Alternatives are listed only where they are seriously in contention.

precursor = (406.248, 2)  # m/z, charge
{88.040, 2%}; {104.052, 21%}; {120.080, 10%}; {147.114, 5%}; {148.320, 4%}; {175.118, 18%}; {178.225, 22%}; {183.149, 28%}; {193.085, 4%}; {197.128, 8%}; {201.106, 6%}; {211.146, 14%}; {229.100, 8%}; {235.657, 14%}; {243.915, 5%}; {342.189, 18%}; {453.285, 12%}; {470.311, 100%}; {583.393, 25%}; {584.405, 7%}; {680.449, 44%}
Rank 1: MPLPVVR
Conf.: 0.95
Modifications: none | Bond coverage: 4 of 6 | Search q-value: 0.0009 | Neutral mass: 810.481 Da | Order not fixed by the main ion series: P4-V6
Fragment ions: 104.052 -> imm(M), 175.118 -> y1, 183.149 -> internal PL-CO, 197.128 -> internal PV, 201.106 -> a2, 211.146 -> internal PL, 229.100 -> b2, 235.657 -> y4++, 342.189 -> b3, 453.285 -> y4-NH3, 470.311 -> y4, 583.393 -> y5, 680.449 -> y6

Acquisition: Derived from Pyropia haitanensis. Sample conditions: material: thalli; treatment: hydrated (control). Protein cleavage by trypsin. Peptides were fragmented with HCD and the spectra were recorded on Orbitrap Fusion Lumos.